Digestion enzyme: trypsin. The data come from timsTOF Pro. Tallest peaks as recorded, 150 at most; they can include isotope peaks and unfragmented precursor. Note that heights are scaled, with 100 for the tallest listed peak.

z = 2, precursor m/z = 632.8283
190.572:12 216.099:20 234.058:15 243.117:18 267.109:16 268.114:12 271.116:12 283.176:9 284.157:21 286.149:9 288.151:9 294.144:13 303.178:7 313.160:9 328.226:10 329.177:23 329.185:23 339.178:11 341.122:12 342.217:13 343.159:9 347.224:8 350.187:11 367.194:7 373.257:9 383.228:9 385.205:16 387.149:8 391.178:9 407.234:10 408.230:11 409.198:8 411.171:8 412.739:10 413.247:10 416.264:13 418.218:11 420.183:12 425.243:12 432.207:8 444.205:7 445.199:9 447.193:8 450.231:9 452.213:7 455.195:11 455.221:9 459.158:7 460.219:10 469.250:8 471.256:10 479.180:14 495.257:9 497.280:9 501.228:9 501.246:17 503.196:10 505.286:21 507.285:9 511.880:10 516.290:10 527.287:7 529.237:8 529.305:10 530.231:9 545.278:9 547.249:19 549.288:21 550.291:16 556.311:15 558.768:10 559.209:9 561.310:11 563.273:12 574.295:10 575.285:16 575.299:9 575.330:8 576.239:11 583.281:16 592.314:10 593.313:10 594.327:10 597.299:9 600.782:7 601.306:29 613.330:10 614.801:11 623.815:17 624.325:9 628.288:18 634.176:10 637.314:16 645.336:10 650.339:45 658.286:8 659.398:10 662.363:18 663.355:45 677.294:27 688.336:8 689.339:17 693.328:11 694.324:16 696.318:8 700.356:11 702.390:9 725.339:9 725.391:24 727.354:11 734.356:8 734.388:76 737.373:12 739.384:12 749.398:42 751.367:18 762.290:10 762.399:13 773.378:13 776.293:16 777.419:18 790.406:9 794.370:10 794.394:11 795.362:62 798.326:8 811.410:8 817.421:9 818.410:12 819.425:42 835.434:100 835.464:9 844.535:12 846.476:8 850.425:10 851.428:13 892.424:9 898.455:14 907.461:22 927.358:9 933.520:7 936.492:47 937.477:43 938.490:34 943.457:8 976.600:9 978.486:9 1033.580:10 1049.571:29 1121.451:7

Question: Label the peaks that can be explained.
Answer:
505.29 y4
592.31 y5 +S
663.36 y6 +A
734.39 y7 +A
835.43 y8 +T
418.22 y8(2+)
936.49 y9 +T
1049.57 y10 +L
216.10 b2 +TN
329.19 b3 +L
574.30 y5-H2O
575.29 y5-NH3
645.34 y6-H2O
817.42 y8-H2O
818.41 y8-NH3
516.29 y10-H2O(2+)
623.82 p-H2O(2+)
624.33 p-NH3(2+)

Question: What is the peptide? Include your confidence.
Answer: {"TNLTTAASNMLK": "99%"}

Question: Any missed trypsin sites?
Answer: Missed cleavages: none.